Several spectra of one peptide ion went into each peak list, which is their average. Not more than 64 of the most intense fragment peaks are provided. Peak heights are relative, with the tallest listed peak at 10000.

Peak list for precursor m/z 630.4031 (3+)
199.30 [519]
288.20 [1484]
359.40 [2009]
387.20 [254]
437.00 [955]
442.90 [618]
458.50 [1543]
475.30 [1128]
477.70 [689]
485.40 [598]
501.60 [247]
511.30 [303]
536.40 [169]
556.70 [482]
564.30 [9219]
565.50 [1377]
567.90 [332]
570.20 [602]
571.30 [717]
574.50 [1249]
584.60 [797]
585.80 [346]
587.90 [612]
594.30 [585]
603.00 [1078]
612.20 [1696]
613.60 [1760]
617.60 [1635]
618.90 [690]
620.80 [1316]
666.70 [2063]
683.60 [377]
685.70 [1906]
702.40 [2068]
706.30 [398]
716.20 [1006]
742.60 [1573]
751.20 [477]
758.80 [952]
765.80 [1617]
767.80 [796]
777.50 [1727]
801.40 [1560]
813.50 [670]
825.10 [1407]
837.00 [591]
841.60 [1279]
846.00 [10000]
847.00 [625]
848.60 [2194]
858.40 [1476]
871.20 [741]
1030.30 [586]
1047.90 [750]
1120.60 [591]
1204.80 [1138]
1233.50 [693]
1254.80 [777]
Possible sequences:
1. VVPILLAAASLVGGGLVALR, almost certain, 99%
Mods: none; Chemical formula: C88H157N23O22; Matched intensity: 46%; Protein match: Synaptic vesicle glycoprotein 2B (Sv2b, Q63564); Position in protein: 654-673
Peak assignments: 199.30 = b2, 288.20 = y2, 359.40 = y3, 458.50 = y4, 571.30 = y5, 574.50 = b12^2+, 603.00 = b13^2+, 617.60 = b6-H2O, 618.90 = y14-H2O^2+, 685.70 = y7, 742.60 = y8, 777.50 = b8, 801.40 = b18^2+, 841.60 = y9, 846.00 = y18^2+, 848.60 = b9, 858.40 = b19^2+, 1204.80 = b13, 1254.80 = y14

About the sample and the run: Sample from Rattus norvegicus. MS/MS fragmentation: CID. Low-resolution MS/MS; allow 0.5 m/z on fragment masses.